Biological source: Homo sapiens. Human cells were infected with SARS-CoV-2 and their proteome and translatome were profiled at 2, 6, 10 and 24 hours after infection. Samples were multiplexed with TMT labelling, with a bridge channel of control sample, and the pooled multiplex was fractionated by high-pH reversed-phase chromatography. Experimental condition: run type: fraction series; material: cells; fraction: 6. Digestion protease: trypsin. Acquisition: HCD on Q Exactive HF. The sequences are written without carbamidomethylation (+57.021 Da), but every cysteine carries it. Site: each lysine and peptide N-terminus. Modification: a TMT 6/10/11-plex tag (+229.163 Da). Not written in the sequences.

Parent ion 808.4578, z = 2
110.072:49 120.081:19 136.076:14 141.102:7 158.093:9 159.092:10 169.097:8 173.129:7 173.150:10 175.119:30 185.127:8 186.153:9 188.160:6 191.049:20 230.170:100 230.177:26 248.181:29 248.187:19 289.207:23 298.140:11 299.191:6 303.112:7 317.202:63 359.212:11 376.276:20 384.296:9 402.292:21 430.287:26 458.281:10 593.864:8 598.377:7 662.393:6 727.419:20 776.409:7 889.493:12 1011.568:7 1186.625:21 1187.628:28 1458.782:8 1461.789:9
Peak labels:
175.119 y1 +R
776.409 y7
889.493 y8 +L
1186.625 y11 +PAE
317.202 b1 +S
430.287 b2 +L
598.377 b4 +PA
727.419 b5 +E
1011.568 b8 +LGN
158.093 y1-NH3
289.207 a1
402.292 a2
298.140 internal PAE
303.112 internal GNM
230.170 tag ion
1187.628 y11+i
Best hit: SLPAELGNMVSLR
Estimated probability: 0.99
Modifications: only the fixed ones; Molecular formula: C67[13C]4H123N18[15N]O21S; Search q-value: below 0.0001; Observed mass: 1614.901 Da